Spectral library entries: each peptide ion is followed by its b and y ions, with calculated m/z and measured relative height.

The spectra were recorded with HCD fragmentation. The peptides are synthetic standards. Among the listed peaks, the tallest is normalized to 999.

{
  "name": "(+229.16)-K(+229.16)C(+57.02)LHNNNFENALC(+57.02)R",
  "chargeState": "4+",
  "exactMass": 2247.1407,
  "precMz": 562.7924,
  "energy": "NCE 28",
  "mzs": [1023.468, 909.425, 808.424, 762.356, 743.903, 670.369, 633.314, 613.347, 600.979, 577.300, 556.326, 539.285, 519.271, 499.305, 496.271, 455.216, 448.234, 447.248, 430.775, 409.234, 371.220, 335.150, 333.205, 175.119],
  "intensities": [51, 102, 51, 359, 51, 230, 589, 128, 102, 179, 154, 435, 230, 307, 410, 26, 282, 999, 51, 461, 179, 128, 51, 77],
  "ion": ["y8", "y7", "b9++", "y6", "b8++", "b7++", "y5", "b6++", "b11+++", "b10+++", "b5++", "b9+++", "y4", "b4++", "b8+++", "y7++", "y3", "b7+++", "b3++", "b6+++", "b5+++", "y2", "b4+++", "y1"]
}

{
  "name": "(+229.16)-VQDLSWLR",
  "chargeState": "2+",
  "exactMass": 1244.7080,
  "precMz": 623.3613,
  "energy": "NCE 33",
  "mzs": [1071.604, 958.520, 917.484, 789.425, 772.440, 685.408, 674.398, 572.324, 561.314, 457.297, 329.239, 288.203, 175.119],
  "intensities": [110, 150, 150, 40, 230, 120, 779, 999, 60, 60, 360, 50, 869],
  "ion": ["b7", "b6", "y7", "y6", "b5", "b4", "y5", "b3", "y4", "b2", "b1", "y2", "y1"]
}

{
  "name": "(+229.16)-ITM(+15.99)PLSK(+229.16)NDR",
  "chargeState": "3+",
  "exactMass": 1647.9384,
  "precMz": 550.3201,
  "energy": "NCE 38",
  "mzs": [1058.616, 848.479, 737.921, 680.407, 653.853, 623.386, 603.329, 591.337, 529.811, 481.285, 444.302, 424.743, 404.189, 381.227, 343.254, 290.146, 175.119],
  "intensities": [50, 40, 130, 10, 80, 20, 20, 140, 320, 10, 200, 60, 20, 60, 270, 30, 999],
  "ion": ["y7", "y5", "b9++", "b8++", "y9++", "b7++", "y8++", "b3", "y7++", "y6++", "b2", "y5++", "y3", "y4++", "b1", "y2", "y1"]
}

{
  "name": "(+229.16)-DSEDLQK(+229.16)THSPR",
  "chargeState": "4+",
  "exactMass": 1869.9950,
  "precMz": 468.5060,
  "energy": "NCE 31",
  "mzs": [789.383, 688.377, 676.299, 655.873, 637.853, 598.359, 597.310, 561.272, 541.817, 496.263, 477.788, 437.584, 432.229, 399.242, 361.547, 359.204, 345.197, 318.861, 299.159, 272.172, 248.635, 175.119],
  "intensities": [178, 155, 999, 44, 155, 89, 222, 155, 355, 266, 377, 44, 111, 422, 67, 222, 44, 89, 89, 178, 89, 200],
  "ion": ["b5", "b8++", "b4", "y9++", "b7++", "y8++", "y5", "b3", "y7++", "y4", "y6++", "y9+++", "b2", "y8+++", "y7+++", "y3", "b1", "y6+++", "y5++", "y2", "y4++", "y1"]
}

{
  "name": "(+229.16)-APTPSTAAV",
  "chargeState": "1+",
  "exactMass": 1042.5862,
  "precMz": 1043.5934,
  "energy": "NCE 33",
  "mzs": [926.514, 855.477, 784.440, 743.393, 683.393, 646.341, 545.293, 499.308, 398.260, 361.208, 301.207, 189.123],
  "intensities": [260, 350, 280, 460, 190, 60, 629, 999, 160, 30, 999, 30],
  "ion": ["b8", "b7", "b6", "y8", "b5", "y7", "y6", "b3", "b2", "y4", "b1", "y2"]
}

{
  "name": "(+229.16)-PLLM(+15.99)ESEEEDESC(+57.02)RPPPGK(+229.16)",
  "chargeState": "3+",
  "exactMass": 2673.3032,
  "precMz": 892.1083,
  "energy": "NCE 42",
  "mzs": [1371.689, 1256.662, 1127.619, 987.949, 923.428, 815.391, 750.869, 724.456, 700.427, 686.348, 628.835, 627.403, 564.313, 553.391, 530.350, 520.797, 440.782, 440.307, 433.297, 376.276, 362.731, 327.223, 314.205, 265.679],
  "intensities": [40, 60, 70, 40, 140, 30, 50, 829, 40, 80, 350, 999, 170, 539, 879, 40, 30, 969, 210, 559, 110, 70, 320, 130],
  "ion": ["y10", "y9", "y8", "y15++", "y14++", "y12++", "y11++", "y5", "b4", "y10++", "y9++", "y4", "y8++", "b3", "y3", "y7++", "y6++", "b2", "y2", "y1", "y5++", "b1", "y4++", "y3++"]
}

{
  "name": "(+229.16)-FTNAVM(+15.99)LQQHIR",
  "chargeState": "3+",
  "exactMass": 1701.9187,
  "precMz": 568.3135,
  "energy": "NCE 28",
  "mzs": [1278.671, 1150.613, 1040.567, 1022.554, 941.499, 909.470, 794.463, 764.911, 762.435, 708.369, 681.379, 663.366, 592.329, 556.306, 553.320, 520.787, 478.286, 471.253, 425.262, 397.735, 377.239, 341.193, 288.203, 213.135, 175.119],
  "intensities": [10, 20, 20, 40, 300, 140, 400, 60, 410, 80, 360, 999, 360, 20, 330, 70, 40, 170, 190, 90, 20, 40, 120, 30, 140],
  "ion": ["b9", "b8", "y8", "b7", "y7", "b6", "y6", "b11++", "b5", "b10++", "y5", "b4", "b3", "y9++", "y4", "y8++", "b2", "y7++", "y3", "y6++", "b1", "y5++", "y2", "y3++", "y1"]
}

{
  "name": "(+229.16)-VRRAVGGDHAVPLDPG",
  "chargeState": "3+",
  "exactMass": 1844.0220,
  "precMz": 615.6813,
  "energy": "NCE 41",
  "mzs": [1040.616, 836.976, 779.462, 722.920, 674.394, 624.860, 589.341, 520.812, 498.256, 463.298, 329.239, 288.119, 173.092],
  "intensities": [20, 50, 20, 20, 110, 330, 330, 999, 30, 30, 10, 130, 719],
  "ion": ["b8", "b14++", "b13++", "b12++", "b11++", "b10++", "b9++", "b8++", "y5", "b7++", "b1", "y3", "y2"]
}

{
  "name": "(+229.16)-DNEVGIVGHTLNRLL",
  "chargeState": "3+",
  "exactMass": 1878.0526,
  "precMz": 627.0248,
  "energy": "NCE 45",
  "mzs": [1192.716, 1022.611, 1013.547, 956.525, 923.542, 866.521, 857.457, 744.373, 729.462, 687.351, 628.414, 588.283, 515.330, 462.275, 459.240, 401.287, 345.197, 245.186, 132.102],
  "intensities": [30, 60, 30, 50, 170, 60, 150, 999, 300, 270, 150, 789, 90, 20, 220, 40, 130, 20, 20],
  "ion": ["y11", "y9", "b8", "b7", "y8", "y7", "b6", "b5", "y6", "b4", "y5", "b3", "y4", "y8++", "b2", "y3", "b1", "y2", "y1"]
}

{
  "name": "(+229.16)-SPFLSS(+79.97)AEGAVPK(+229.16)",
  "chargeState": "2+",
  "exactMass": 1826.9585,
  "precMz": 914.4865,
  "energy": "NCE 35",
  "mzs": [1128.518, 900.535, 829.498, 761.440, 700.456, 674.407, 643.434, 572.397, 561.323, 473.328, 376.276, 317.202],
  "intensities": [10, 40, 30, 50, 80, 140, 20, 80, 140, 999, 170, 260],
  "ion": ["b8", "y7", "y6", "b5", "y5", "b4", "y4", "y3", "b3", "y2", "y1", "b1"]
}

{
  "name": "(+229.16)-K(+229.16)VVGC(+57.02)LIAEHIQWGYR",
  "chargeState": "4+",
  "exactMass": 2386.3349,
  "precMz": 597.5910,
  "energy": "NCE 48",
  "mzs": [1159.564, 1115.701, 1088.527, 1002.617, 959.485, 842.586, 822.426, 785.565, 714.936, 709.342, 686.497, 650.415, 614.896, 587.428, 581.283, 558.354, 522.646, 501.812, 480.246, 421.797, 395.204, 393.286, 343.752, 338.182, 294.218, 175.119],
  "intensities": [20, 20, 10, 50, 30, 20, 110, 20, 30, 140, 30, 100, 220, 60, 130, 579, 10, 999, 10, 200, 100, 140, 90, 20, 90, 280],
  "ion": ["y9", "b6", "y8", "b5", "y7", "b4", "y6", "b3", "b9++", "y5", "b2", "b8++", "b7++", "b1", "y4", "b6++", "b10+++", "b5++", "y7++", "b4++", "y3", "b3++", "b2++", "y2", "b1++", "y1"]
}

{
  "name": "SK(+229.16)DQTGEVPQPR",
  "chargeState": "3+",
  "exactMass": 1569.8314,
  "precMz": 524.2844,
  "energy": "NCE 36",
  "mzs": [1074.563, 975.494, 883.463, 846.452, 789.430, 782.416, 725.394, 688.383, 596.352, 586.311, 560.324, 497.283, 488.251, 445.297, 400.230, 395.219, 298.679, 280.666, 272.172, 249.145, 175.119],
  "intensities": [20, 80, 250, 30, 40, 529, 130, 100, 280, 20, 290, 999, 30, 450, 40, 30, 20, 70, 160, 170, 110],
  "ion": ["b8", "b7", "y8", "b6", "b5", "y7", "y6", "b4", "y5", "b9++", "b3", "y4", "b7++", "b2", "y3", "b5++", "y5++", "b3++", "y2", "y4++", "y1"]
}

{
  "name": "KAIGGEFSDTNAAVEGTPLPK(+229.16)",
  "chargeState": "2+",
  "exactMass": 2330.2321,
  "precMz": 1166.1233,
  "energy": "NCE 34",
  "mzs": [1648.781, 1547.734, 1490.712, 1361.670, 1325.763, 1262.601, 1211.720, 1191.564, 1140.683, 1069.646, 970.577, 841.534, 784.513, 683.465, 631.804, 586.413, 473.328, 376.276],
  "intensities": [20, 10, 30, 50, 20, 80, 10, 60, 20, 20, 50, 80, 30, 300, 20, 20, 999, 60],
  "ion": ["b17", "b16", "b15", "b14", "y11", "b13", "y10", "b12", "y9", "y8", "y7", "y6", "y5", "y4", "b13++", "y3", "y2", "y1"]
}

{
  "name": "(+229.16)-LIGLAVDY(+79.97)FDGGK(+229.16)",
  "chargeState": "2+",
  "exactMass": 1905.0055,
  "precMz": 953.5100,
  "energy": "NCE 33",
  "mzs": [1563.766, 1450.682, 1416.701, 1280.576, 1209.539, 1154.606, 1110.471, 995.444, 911.576, 796.549, 752.414, 697.481, 626.444, 605.346, 513.360, 490.319, 456.338, 433.297, 376.276, 343.254],
  "intensities": [180, 190, 300, 220, 180, 80, 170, 270, 280, 190, 80, 350, 320, 150, 240, 999, 549, 120, 270, 589],
  "ion": ["y12", "y11", "b10", "y9", "y8", "b8", "y7", "y6", "b7", "b6", "y5", "b5", "b4", "y4", "b3", "y3", "b2", "y2", "y1", "b1"]
}